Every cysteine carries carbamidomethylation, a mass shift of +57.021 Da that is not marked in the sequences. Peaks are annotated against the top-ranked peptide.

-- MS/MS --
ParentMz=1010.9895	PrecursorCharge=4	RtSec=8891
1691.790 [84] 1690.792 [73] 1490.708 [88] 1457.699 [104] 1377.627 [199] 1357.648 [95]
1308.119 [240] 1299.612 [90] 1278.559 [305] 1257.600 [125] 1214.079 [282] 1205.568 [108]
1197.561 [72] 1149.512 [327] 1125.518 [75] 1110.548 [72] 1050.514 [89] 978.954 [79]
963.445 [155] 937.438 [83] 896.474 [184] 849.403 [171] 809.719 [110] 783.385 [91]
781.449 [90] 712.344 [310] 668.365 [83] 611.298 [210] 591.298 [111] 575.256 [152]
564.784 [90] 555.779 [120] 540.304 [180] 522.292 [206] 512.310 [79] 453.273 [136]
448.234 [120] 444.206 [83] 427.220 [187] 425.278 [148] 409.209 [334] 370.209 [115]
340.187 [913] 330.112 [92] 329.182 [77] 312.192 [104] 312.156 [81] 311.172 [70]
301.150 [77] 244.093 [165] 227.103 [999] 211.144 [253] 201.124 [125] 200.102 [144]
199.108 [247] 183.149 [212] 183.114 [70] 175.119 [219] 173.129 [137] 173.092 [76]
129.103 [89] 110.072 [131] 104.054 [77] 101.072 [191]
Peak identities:
175.119  y1 +R
448.234  y3 +CI
611.298  y4 +Y
712.344  y5 +T
849.403  y6 +H
963.445  y7 +N
1149.512  y9 +GE
575.256  y9^2+
1278.559  y10 +E
1377.627  y11 +V
1490.708  y12 +I
1690.792  y14 +AE
978.954  y16^2+ +HE
1214.079  y21^2+
809.719  y21^3+
1257.600  y22^2+ +S
1308.119  y23^2+ +T
1357.648  y24^2+ +V
211.144  b2 +IP
340.187  b3 +E
453.273  b4 +I
540.304  b5 +S
781.449  b7 +IQ
896.474  b8 +D
1110.548  b31^3+
1205.568  y21-NH3^2+
1299.612  y23-NH3^2+
522.292  b5-H2O
183.149  a2
312.192  a3
425.278  a4
512.310  a5
173.092  internal TA
173.129  internal IS-CO
183.114  internal IS-H2O
199.108  internal PE-CO
200.102  internal AQ
201.124  internal IS
227.103  internal PE
244.093  internal QD
301.150  internal TAQ
311.172  internal SIQ-H2O
329.182  internal SIQ
370.209  internal PSGK
427.220  internal PEIS
444.206  internal SIQD
668.365  internal PEISIQ
101.072  imm(Q)
104.054  imm(M)
110.072  imm(H)
1691.790  y14 iso1
Peptide candidates:
1) IPEISIQDMTAQVTSPSGKTHEAEIVEGENHTYCIR, probability 98%
Mods: only the fixed ones
Formula: C171H274N48O61S2
Protein: Filamin-A (FLNA, P21333)
Species: Homo sapiens
Precursor neutral mass: 4039.929 Da

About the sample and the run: This one is from Homo sapiens. Conditions of this sample: material: peripheral blood mononuclear cells; treatment: inflammatory stimulation plus dexamethasone; extract: nuclear proteins; method: Q Exactive LC-MS/MS. Enzyme used for proteolysis: trypsin. Which fragmentation method? HCD.